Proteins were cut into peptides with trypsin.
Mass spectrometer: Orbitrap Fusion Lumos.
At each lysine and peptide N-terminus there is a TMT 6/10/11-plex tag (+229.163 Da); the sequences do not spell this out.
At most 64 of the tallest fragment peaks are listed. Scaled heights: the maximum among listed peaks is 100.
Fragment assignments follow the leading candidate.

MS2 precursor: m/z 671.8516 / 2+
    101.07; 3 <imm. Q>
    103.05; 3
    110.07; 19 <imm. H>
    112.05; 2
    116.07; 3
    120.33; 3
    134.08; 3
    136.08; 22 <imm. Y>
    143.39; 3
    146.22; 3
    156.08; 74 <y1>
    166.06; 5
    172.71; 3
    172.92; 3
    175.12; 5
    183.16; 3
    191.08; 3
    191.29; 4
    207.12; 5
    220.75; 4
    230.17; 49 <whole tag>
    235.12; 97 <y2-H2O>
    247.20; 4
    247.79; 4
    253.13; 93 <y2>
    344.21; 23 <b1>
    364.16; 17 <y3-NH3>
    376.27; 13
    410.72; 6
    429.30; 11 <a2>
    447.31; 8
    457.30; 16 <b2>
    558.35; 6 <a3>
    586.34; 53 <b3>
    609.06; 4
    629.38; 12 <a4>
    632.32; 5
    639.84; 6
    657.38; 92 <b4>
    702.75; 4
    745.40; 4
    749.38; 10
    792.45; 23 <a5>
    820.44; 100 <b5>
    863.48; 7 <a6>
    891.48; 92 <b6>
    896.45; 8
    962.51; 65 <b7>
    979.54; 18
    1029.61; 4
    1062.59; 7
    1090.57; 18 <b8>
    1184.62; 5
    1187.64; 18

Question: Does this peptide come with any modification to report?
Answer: None.

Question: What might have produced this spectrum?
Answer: NLEAYAAQPH
Certainty: 99%
Competing matches: none in contention

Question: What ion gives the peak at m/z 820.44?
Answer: m/z 820.44 is due to b5, that is, the first 5 residues (NLEAY), charge 1+.

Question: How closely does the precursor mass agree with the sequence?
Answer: Since the calculated m/z is 671.8513, the error works out to +0.5 ppm.

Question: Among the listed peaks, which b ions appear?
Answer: b1, b2, b3, b4, b5, b6, b7 and b8.